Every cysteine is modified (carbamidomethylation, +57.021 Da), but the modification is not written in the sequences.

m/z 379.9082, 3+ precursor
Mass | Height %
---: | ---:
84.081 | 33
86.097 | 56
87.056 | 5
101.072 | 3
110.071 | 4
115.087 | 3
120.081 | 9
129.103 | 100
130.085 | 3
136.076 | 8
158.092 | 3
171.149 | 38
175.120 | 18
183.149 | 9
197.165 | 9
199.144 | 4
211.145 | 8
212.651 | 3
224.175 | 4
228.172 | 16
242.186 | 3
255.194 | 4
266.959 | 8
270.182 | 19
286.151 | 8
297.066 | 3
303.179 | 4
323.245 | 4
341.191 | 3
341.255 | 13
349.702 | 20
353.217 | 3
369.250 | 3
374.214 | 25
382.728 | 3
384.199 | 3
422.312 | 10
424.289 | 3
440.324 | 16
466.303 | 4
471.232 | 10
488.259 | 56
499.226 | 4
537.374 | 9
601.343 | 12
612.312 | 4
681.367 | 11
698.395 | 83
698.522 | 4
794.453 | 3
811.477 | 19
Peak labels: Imm-K-NH3 (84.081); Imm-L/I (86.097); Imm-N (87.056); Imm-Q (101.072); y1-NH3 (158.092); a2 (171.149); y1 (175.120); int. LP-CO (183.149); b2 (199.144); int. LP (211.145); int. VK (228.172); int. KL (242.186); y2-NH3 (286.151); y2 (303.179); y6-NH3++ (341.191); int. VKL (341.255); y6++ (349.702); y3 (374.214); b4-H2O (422.312); b4 (440.324); y4-NH3 (471.232); y4 (488.259); b5 (537.374); y5 (601.343); y6-NH3 (681.367); y6 (698.395); y7-NH3 (794.453); y7 (811.477)
Top candidate: VVKLPLNAQR
Conf.: 99%
Modifications: none
Elemental formula: C51H92N16O13
Matched intensity: 70%
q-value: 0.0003
Neutral mass: 1136.703 Da

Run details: Proteolysis was carried out with trypsin. Acquisition details: instrument Q Exactive, fragmentation HCD.